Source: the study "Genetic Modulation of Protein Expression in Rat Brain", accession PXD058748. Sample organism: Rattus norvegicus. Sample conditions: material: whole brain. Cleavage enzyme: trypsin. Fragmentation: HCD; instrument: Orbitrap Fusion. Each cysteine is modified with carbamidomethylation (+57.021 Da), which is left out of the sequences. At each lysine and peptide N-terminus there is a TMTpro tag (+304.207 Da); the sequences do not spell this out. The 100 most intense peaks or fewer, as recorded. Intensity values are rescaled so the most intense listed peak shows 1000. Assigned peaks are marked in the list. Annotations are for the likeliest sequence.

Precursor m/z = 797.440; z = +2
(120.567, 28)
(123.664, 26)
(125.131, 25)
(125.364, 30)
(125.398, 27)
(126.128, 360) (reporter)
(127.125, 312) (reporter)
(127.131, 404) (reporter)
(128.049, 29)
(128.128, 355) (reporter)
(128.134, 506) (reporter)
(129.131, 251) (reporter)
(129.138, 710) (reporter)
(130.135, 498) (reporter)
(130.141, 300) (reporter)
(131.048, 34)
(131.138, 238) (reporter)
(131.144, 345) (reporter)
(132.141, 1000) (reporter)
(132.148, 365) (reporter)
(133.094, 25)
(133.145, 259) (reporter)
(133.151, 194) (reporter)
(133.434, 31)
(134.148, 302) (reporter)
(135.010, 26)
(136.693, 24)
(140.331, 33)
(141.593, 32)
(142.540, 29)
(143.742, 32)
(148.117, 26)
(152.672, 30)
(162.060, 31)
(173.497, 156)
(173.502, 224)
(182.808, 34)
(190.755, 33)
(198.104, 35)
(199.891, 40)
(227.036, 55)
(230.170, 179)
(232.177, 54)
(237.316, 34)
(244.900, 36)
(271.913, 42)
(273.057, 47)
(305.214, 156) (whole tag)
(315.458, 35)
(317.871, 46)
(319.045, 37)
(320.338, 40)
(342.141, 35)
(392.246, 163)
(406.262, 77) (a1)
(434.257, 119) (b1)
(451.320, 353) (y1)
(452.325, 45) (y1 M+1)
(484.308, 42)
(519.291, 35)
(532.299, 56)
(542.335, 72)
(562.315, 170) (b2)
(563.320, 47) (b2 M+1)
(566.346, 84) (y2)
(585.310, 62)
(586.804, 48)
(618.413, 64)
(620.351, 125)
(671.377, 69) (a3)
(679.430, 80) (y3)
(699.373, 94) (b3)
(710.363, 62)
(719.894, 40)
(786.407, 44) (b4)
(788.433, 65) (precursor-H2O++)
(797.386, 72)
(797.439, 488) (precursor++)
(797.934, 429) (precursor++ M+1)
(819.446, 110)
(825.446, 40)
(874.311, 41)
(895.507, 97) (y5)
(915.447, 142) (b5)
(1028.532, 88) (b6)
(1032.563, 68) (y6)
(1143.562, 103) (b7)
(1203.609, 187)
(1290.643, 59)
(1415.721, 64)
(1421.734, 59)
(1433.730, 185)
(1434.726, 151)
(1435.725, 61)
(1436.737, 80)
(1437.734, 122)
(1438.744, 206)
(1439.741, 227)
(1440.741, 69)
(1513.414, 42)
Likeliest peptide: EQHSELDK
Probability correct: 0.99
Elemental formula: C56[13C]14H114N14[15N]4O23; Calculated mass: 1592.8655 Da; Bonds covered: 7 of 7; Order not fixed by the main ion series: none